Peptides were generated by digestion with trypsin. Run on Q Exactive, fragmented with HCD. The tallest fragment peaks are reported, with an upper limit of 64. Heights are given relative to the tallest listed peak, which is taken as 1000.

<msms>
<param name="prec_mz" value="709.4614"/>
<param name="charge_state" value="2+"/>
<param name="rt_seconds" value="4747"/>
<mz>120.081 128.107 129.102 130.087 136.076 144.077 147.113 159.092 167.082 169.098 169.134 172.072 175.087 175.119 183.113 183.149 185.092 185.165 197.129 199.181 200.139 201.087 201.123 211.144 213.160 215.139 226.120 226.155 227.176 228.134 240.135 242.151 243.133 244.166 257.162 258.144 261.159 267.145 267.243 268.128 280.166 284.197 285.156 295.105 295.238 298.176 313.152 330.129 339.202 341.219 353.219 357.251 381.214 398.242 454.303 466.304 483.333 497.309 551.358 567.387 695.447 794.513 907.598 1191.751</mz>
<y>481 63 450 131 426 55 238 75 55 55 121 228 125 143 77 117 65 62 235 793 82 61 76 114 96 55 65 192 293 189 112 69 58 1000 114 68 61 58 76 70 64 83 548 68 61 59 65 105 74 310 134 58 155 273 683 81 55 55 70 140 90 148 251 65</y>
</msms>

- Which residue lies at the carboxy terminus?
  The residue is lysine (K).

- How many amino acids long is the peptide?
  Peptide length = 13 residues.

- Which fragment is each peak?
  y1 +K 147.113; y2 +P 244.166; y3 +L 357.251; y4 +P 454.303; y5 +L 567.387; y6 +Q 695.447; y7 +V 794.513; y8 +L 907.598; y11 +NGI 1191.751; b2 +LI 227.176; b3 +N 341.219; b4 +G 398.242; y1-H2O 129.102; y1-NH3 130.087; y2-H2O 226.155; b4-NH3 381.214; a2 199.181; NG-CO internal 144.077; NG internal 172.072; LP-CO internal 183.149; LV-CO internal 185.165; IN-CO internal 200.139; LP internal 211.144; LV internal 213.160; IN internal 228.134; QL internal 242.151; GIL internal 284.197; ING internal 285.156; QLP internal 339.202

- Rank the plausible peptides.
    LINGILVQLPLPK | 99%

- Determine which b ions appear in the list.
  b2, b3 and b4.